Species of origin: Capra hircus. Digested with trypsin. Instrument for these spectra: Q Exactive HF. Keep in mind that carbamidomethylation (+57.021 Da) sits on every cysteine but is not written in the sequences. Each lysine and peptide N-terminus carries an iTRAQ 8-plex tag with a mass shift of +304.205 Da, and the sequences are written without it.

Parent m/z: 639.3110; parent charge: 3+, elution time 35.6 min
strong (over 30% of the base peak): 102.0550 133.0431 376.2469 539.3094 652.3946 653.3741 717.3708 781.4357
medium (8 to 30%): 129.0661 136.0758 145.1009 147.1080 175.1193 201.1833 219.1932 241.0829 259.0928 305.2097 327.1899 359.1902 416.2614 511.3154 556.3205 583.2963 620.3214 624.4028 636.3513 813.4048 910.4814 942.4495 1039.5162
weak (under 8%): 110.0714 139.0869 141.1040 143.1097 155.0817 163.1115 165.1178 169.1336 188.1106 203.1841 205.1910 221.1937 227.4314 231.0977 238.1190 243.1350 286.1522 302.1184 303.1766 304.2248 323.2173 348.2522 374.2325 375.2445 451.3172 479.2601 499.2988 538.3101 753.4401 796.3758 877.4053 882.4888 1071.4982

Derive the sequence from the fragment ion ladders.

Precursor m/z 639.3110 at 3+ works out to 1914.911 Da neutral mass.

The y series is read from the C-terminus and starts from water plus a proton (19.018):
y1 175.1193: +156.1015 = R
y2 303.1766: +128.0573 = Q
y3 416.2614: +113.0848 = L/I
y5 620.3214: +204.0600 = tentatively G + M(+15.99), order unknown
y6 717.3708: +97.0494 = P
y7 877.4053: +160.0345 = C(+57.02)
Difference between MH+ and the last y ion: 1038.51 = a stretch that the mass alone does not identify

b ions, from the N-terminus, starting at a proton (1.007):
b1 376.2469: +375.2396 = A with the terminal +304.21
b2 539.3094: +163.0625 = Y
b3 652.3946: +113.0852 = L/I
b4 781.4357: +129.0411 = E
b5 910.4814: +129.0457 = E
b6 1039.5162: +129.0348 = E

These singly charged ions give only part of the sequence: AYLEEECP{204.0600}LQR. L is written for L/I.

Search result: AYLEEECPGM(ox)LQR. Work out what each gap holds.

204.0600: GM(ox), 204.057 by calculation
The whole peptide comes to 1914.912 Da, against 1914.911 measured.

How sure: very strong, 99%
Peak annotations: {"102.0550": "imm E", "133.0431": "imm C(cam)", "136.0758": "imm Y", "155.0817": "internal PG", "175.1193": "y1", "231.0977": "internal EE-CO", "241.0829": "internal EE-H2O", "243.1350": "internal LE", "259.0928": "internal EE", "286.1522": "y2-NH3", "302.1184": "internal PGM(ox)", "303.1766": "y2", "305.2097": "whole tag", "327.1899": "y6-CH4SO++", "348.2522": "a1", "359.1902": "y6++", "376.2469": "b1", "416.2614": "y3", "499.2988": "y4-CH4SO", "511.3154": "a2", "539.3094": "b2", "556.3205": "y5-CH4SO", "620.3214": "y5", "624.4028": "a3", "652.3946": "b3", "653.3741": "y6-CH4SO", "717.3708": "y6", "753.4401": "a4", "781.4357": "b4", "813.4048": "y7-CH4SO", "877.4053": "y7", "882.4888": "a5", "910.4814": "b5", "942.4495": "y8-CH4SO", "1039.5162": "b6"}